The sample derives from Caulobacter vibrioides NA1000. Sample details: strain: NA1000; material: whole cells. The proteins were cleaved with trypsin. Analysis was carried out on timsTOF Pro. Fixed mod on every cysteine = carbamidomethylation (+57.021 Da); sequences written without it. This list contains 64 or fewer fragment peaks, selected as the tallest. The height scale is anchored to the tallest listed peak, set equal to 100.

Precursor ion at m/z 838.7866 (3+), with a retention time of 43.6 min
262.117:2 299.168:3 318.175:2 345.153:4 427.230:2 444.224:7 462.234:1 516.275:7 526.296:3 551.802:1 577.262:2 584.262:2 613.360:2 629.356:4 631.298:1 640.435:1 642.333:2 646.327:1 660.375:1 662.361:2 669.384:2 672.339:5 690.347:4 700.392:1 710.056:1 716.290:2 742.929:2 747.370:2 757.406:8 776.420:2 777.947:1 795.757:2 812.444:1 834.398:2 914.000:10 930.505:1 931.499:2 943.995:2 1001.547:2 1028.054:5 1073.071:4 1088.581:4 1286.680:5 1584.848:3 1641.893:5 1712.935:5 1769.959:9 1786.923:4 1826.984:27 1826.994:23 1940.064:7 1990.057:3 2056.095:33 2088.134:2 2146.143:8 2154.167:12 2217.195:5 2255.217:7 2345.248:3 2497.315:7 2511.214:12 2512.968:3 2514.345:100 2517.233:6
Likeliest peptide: GLQAGVIHELLTGHSAMAVLPTGGGK
Posterior probability: 90%
Theoretical neutral mass: 2513.3424 Da
Precursor error: -1.8 ppm
Matched intensity: 37%
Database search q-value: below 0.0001
Protein: DNA helicase RecQ (CCNA_03578, A0A0H3CDG4)
Position in protein: 28-53
Protein's organism: Caulobacter vibrioides
Residues whose order the peaks leave open: G1-Q3, I7-H14, M17-A18, P21-T22, G23-K26
Peak labels: 299.168 -> b3; 318.175 -> y4; 427.230 -> b5; 516.275 -> y6; 526.296 -> b6; 629.356 -> y7; 757.406 -> b15^2; 930.505 -> y10; 1001.547 -> y11; 1073.071 -> y22^2; 1088.581 -> y12; 1584.848 -> b16; 1786.923 -> b18; 2088.134 -> y21; 2514.345 -> prec
Looks chimeric with: GGFTVDLGGASAFLPGSQVDIRPVR [z=3] - 262.117 -> b3; 462.234 -> b5; 577.262 -> b6; 690.347 -> b7; 747.370 -> b8; 1641.893 -> y15; 1712.935 -> y16; 1769.959 -> y17; 1826.984 -> y18; 1940.064 -> y19; 2154.167 -> y21; 2255.217 -> y22